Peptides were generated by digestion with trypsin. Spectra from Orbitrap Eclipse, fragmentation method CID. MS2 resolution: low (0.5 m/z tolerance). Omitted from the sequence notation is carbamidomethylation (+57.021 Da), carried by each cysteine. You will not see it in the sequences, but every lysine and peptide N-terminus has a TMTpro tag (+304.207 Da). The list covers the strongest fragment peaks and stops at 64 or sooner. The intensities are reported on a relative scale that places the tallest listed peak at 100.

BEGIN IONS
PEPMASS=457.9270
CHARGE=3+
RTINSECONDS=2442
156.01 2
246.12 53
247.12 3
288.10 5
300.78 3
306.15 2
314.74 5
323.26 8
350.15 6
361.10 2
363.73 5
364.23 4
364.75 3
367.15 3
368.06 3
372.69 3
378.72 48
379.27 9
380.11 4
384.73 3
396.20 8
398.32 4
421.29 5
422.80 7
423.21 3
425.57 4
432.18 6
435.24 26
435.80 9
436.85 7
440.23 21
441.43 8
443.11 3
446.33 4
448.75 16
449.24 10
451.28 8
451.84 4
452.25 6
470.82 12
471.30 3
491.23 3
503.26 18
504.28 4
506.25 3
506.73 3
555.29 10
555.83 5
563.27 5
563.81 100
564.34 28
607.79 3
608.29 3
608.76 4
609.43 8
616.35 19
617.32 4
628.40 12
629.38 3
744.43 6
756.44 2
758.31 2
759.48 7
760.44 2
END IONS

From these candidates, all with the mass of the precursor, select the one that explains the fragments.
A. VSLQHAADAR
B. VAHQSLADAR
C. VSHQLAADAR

C, that is, VSHQLAADAR.

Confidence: very high
Annotated peaks: 246.12 y2, 361.10 y3, 372.69 y7^2+, 378.72 b4^2+, 432.18 y4, 435.24 b5^2+, 470.82 b6^2+, 491.23 b2, 503.26 y5, 504.28 y5 isotope, 555.29 b8-NH3^2+ or b8-H2O^2+, 563.81 b8^2+, 616.35 y6, 617.32 y6 isotope, 628.40 b3, 629.38 b3 isotope, 744.43 y7, 756.44 b4